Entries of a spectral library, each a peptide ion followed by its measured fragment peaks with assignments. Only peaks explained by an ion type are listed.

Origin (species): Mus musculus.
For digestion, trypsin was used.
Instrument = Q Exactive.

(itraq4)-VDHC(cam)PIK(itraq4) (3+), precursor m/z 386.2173
110.071|481 "Imm-H"
133.043|450 "Imm-C(cam)"
145.108|175 "cleaved tag"
216.182|42 "a1"
225.098|57 "DH-CO internal"
239.630|20 "b3-H2O++"
244.178|68 "b1"
248.635|92 "b3++"
251.180|60 "y3++"
253.093|41 "DH internal"
291.215|999 "y1"
359.205|583 "b2"
404.299|450 "y2"
468.269|171 "a3"
478.253|35 "b3-H2O"
496.264|113 "b3"
501.352|249 "y3"
Confidence: almost certain, 99%